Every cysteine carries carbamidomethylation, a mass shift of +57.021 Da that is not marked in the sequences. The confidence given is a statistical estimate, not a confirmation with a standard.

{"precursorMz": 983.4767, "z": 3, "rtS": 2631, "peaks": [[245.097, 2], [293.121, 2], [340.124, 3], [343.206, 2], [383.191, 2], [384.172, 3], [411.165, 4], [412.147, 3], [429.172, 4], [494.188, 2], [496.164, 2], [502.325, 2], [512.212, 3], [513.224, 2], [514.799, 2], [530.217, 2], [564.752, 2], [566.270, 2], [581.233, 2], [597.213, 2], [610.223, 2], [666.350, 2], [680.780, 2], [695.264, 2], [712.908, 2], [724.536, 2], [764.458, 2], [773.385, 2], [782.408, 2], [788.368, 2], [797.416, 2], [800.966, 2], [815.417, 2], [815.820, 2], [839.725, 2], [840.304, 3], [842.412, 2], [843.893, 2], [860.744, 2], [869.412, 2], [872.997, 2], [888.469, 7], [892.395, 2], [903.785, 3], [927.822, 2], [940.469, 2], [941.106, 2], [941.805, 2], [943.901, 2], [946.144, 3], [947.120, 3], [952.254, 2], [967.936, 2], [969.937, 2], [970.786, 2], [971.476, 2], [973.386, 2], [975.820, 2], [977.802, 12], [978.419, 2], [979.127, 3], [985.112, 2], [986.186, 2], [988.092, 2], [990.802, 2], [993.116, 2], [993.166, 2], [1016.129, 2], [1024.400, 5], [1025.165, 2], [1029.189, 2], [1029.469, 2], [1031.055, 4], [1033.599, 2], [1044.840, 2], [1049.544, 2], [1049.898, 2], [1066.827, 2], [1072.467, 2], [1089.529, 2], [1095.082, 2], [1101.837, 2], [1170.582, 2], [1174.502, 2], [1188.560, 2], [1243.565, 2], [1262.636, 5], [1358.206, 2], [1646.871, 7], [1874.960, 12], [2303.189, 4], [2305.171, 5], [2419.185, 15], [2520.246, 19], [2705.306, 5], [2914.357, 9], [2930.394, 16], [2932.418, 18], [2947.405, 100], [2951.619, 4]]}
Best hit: ENNATDDETALQFDAERPLSWGLLSR
Reliability: high
Mods: none
Formula: C126H194N36O46
Theoretical neutral mass: 2947.3948 Da
Precursor mass error: +4.6 ppm
Matched intensity: 20%
Bond coverage: 7 of 25
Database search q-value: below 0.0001
Protein match: TonB-dependent receptor (CCNA_01189, A0A0H3C7B9)
Species: Caulobacter vibrioides
Measured neutral mass: 2947.408 Da
Stretches of unproven order: E1-N2, N3-A4, E8-L11, F13-R17, P18-R26
Annotation:
y22	2520.246
y21	2419.185
precursor-NH3³⁺	977.802
y14	1646.871
y24	2705.306
b4	429.172
b4-H2O	411.165
b4-NH3	412.147
b3-H2O	340.124
b5-H2O	512.212
y14-NH3²⁺	815.417
y9²⁺	514.799
b5	530.217
y19²⁺	1095.082
b11	1174.502

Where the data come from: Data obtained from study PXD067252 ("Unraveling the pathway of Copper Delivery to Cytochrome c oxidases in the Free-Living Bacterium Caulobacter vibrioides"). The sample derives from Caulobacter vibrioides NA1000. Cleaved with trypsin. MS/MS acquired on timsTOF Pro.